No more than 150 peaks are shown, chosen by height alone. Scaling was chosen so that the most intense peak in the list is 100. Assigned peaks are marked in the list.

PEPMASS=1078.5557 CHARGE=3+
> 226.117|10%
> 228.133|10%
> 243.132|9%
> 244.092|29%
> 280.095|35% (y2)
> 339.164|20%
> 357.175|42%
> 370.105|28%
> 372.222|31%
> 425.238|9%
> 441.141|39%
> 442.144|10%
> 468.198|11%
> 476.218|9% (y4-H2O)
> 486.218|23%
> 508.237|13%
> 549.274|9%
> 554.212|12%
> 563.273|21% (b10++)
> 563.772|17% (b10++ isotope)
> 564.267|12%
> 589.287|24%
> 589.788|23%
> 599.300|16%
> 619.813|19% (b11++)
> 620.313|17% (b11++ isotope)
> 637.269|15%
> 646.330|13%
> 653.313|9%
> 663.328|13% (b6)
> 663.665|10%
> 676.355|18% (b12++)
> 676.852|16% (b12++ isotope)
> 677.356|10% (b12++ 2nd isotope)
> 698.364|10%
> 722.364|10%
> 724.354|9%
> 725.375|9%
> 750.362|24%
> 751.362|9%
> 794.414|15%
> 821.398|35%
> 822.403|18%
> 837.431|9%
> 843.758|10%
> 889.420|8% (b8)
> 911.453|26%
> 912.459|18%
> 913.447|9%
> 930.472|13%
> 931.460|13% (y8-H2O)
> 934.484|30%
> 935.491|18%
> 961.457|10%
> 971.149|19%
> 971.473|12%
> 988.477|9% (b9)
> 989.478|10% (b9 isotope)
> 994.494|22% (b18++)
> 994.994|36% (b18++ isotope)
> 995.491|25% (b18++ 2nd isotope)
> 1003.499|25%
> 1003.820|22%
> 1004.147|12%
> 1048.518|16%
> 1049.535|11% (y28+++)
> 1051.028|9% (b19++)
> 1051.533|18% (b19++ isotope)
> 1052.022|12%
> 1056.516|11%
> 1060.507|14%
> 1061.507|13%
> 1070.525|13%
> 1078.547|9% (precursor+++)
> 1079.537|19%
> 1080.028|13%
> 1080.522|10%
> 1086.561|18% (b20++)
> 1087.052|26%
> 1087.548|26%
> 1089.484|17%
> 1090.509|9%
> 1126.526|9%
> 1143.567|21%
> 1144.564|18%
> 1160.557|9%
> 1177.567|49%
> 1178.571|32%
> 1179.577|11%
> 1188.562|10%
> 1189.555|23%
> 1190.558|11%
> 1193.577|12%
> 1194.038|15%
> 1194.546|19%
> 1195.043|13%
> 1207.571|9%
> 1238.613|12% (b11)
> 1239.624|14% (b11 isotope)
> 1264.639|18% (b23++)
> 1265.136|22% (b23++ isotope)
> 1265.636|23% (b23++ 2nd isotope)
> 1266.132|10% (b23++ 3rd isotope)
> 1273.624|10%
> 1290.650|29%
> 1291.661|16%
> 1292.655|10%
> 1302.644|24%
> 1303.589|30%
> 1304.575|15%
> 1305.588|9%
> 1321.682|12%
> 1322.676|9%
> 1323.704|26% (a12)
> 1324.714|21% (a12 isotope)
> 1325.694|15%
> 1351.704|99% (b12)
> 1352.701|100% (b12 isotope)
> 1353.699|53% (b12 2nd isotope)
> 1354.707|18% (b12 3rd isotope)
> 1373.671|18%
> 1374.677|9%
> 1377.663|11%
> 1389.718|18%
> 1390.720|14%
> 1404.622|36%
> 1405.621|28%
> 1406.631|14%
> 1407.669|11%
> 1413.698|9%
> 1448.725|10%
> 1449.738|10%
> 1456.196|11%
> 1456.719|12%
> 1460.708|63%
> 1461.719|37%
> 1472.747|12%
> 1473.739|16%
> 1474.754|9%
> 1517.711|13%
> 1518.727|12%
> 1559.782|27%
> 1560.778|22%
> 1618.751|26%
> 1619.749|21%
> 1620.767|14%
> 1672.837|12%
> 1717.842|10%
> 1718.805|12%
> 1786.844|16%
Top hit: SGNTFRPEVHLLPPPSEELALNELVTLTC[+57.0215]
Confidence: probable, 90%
Modifications: carbamidomethylation on C29 | Elemental formula: C143H229N37O46S | Theoretical neutral mass: 3232.6438 Da | Matched intensity: 28% | Cleavages seen: 12 of 28 | Specificity: one end was not made by the enzyme | Residues the ladder does not order: G2-R6, P7-E8, P13-E18, L21-E23, L24-L27, T28-C29

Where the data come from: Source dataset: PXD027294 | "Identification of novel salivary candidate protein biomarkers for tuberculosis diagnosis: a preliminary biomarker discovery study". Sample source (organism): Homo sapiens. The digest was prepared with trypsin. Instrument used: Q Exactive. Fragmentation used: HCD.